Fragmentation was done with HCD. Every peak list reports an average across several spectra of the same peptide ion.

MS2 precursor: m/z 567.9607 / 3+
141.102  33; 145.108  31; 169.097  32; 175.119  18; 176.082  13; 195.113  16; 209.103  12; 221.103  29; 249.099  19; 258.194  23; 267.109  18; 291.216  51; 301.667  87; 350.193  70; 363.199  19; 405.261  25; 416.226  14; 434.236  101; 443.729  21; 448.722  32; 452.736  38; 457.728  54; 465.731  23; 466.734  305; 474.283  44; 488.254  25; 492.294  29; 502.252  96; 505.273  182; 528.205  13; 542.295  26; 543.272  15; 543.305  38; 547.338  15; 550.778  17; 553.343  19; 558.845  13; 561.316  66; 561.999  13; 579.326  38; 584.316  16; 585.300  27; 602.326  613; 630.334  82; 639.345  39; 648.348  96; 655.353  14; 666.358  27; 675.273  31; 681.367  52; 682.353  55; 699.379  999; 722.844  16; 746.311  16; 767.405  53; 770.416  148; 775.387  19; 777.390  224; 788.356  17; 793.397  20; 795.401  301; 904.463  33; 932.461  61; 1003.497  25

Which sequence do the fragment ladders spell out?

From precursor m/z 567.9607 and charge 3+, the neutral mass comes to 1700.860 Da.

We read the y series from the C-terminus, starting from water plus a proton (19.018):
y1 175.119: +156.101 = R
y3 363.199: +188.080 = a gap that could be G + M, or S + T
y4 434.236: +71.037 = A
y5 505.273: +71.037 = A
y6 602.326: +97.053 = P
y7 699.379: +97.053 = P
y8 770.416: +71.037 = A
Between the last y ion and the whole peptide (MH+): 931.45 = residues left unassigned

b series | from N-terminus | start H+ (1.007):
b1 258.194: +257.187 = L/I with the terminal +144.10
b2 405.261: +147.067 = F
b3 492.294: +87.033 = S
b4 579.326: +87.032 = S
b5 666.358: +87.032 = S
b6 795.401: +129.043 = E
b7 932.461: +137.060 = H
b8 1003.497: +71.036 = A

Together the steps give [+144.1021]-LFSSSEHAPPAA[188.080]R, with each open stretch written as its mass. Any L could be I.

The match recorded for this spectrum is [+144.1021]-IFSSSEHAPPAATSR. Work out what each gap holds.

The gap of 188.080 is TS, calculated 188.080.
The whole peptide comes to 1700.860 Da, against 1700.860 measured.

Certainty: very strong
Interpreted peaks: 699.379: y(7), 602.326: y(6), 466.734: b(7)++, 795.401: b(6), 777.390: b(6)-H2O, 505.273: y(5), 770.416: y(8), 434.236: y(4), 648.348: b(5)-H2O, 502.252: b(8)++, 301.667: y(6)++, 350.193: y(7)++, 561.316: b(4)-H2O, 932.461: b(7), 682.353: y(7)-NH3, 457.728: b(7)-H2O++, 767.405: a(6), 681.367: y(7)-H2O, 474.283: b(3)-H2O, 579.326: b(4), 904.463: a(7), 141.102: int(AP-CO), 169.097: int(AP), 145.108: tag ion, 492.294: b(3), 585.300: y(6)-NH3, 666.358: b(5), 1003.497: b(8), 405.261: b(2), 258.194: b(1), 363.199: y(3), 249.099: int(EH-H2O), 175.119: y(1), 267.109: int(EH), 550.778: b(9)++, 584.316: y(6)-H2O, 722.844: y(14)++, 195.113: int(PP), 416.226: y(4)-H2O, 209.103: int(HA)